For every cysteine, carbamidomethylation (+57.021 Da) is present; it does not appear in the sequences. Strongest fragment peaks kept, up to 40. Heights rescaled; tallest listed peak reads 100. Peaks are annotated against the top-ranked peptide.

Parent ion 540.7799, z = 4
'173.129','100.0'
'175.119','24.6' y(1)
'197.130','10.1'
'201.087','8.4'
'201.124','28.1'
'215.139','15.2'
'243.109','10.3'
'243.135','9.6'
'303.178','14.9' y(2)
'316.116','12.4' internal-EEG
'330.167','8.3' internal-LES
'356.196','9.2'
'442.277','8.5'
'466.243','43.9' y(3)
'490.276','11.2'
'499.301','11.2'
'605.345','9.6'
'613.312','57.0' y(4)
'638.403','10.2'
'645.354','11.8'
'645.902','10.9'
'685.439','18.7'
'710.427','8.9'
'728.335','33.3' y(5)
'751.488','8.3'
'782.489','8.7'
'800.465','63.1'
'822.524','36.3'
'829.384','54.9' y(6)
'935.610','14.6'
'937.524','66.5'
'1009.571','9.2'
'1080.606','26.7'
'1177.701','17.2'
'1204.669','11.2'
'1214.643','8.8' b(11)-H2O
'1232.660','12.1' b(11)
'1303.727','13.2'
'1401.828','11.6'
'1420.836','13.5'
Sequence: KAIEEGKLESFVTDFYQR
Est. probability: 0.90
Runners-up: none in contention
PTMs: none
Chemical formula: C98H150N24O31
Monoisotopic mass: 2159.0899 Da
Matched intensity: 31%
Bonds covered: 7 of 17
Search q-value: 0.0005
Protein match: Queuine tRNA-ribosyltransferase (tgt, A0AB37VPG9)
Residues: 347-364
Protein's organism: Enterobacter cloacae
Precursor neutral mass: 2159.090 Da
Order not shown by the fragments: K1-F11

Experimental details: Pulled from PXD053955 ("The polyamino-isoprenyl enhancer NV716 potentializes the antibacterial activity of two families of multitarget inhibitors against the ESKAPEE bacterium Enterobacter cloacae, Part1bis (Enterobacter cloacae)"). Taxonomy: Enterobacter cloacae. Recorded for this sample: strain: ATCC 23355; material: cell lysate; extract: streptavidin enrichment of click-labelled proteins. Proteolytic enzyme: trypsin. Acquisition instrument: Q Exactive Plus. Fragment m/z values are singly charged equivalents where a charge could be assigned, and as recorded otherwise.